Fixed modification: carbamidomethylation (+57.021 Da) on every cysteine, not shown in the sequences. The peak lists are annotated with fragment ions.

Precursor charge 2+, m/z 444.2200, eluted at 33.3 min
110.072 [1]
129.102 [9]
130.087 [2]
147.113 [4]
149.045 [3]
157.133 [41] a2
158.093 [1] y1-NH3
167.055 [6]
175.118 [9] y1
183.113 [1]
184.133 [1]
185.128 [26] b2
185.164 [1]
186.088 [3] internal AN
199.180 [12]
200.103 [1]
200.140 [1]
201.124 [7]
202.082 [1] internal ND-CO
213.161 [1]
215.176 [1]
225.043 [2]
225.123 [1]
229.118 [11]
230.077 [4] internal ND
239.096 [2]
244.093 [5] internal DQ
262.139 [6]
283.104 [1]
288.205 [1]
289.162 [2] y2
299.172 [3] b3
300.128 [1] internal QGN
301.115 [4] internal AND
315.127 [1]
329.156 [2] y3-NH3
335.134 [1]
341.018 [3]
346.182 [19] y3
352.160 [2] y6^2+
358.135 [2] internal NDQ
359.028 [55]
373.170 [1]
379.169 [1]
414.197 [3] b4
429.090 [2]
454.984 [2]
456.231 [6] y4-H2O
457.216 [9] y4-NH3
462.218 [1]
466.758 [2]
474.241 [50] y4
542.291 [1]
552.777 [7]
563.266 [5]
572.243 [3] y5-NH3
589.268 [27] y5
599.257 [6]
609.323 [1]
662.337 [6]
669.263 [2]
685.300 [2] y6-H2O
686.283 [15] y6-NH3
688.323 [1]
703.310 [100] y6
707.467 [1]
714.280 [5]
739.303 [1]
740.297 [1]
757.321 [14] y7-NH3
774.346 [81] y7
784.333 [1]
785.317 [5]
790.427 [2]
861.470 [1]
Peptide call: IANDQGNR
Certainty: about even
Lower-ranked matches: LANDQGNR (about even)
Mass alone cannot separate the I and L versions.
Observed mass: 886.425 Da

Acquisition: Sample species: Homo sapiens. MS/MS fragmentation: HCD.